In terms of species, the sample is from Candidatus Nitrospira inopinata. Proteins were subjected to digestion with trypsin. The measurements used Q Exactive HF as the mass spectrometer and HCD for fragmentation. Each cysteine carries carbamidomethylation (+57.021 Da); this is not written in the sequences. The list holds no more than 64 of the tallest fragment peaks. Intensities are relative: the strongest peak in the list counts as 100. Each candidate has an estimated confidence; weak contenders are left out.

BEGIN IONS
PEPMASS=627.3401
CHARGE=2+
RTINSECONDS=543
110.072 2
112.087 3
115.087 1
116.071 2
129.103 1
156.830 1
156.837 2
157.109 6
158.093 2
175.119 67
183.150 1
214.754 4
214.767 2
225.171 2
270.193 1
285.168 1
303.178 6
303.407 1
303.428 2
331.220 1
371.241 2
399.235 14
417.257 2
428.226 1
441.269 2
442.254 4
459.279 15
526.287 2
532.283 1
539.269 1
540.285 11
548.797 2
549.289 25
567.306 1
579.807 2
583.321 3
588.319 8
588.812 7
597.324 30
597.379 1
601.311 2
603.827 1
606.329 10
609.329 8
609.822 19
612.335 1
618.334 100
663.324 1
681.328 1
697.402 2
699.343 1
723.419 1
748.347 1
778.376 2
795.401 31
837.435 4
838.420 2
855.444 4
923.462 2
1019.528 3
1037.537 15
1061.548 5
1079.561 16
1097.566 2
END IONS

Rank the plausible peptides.
#1 RIEPSPDQRR	secure

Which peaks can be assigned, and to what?
175.119 -> y1, 331.220 -> y2, 459.279 -> y3, 855.444 -> y7, 428.226 -> y7^2, 1097.566 -> y9, 549.289 -> y9^2, 270.193 -> b2, 399.235 -> b3, 583.321 -> b5, 795.401 -> b7, 923.462 -> b8, 1079.561 -> b9, 540.285 -> b9^2, 157.109 -> y1-H2O, 158.093 -> y1-NH3, 441.269 -> y3-H2O, 442.254 -> y3-NH3, 837.435 -> y7-H2O, 838.420 -> y7-NH3, 778.376 -> b7-NH3, 1061.548 -> b9-H2O, 371.241 -> a3, 618.334 -> precursor-H2O^2, 285.168 -> internal QR, 681.328 -> internal PSPDQR, 112.087 -> imm(R-NH3)

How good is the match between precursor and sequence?
Calc. m/z 627.3391, error +1.6 ppm.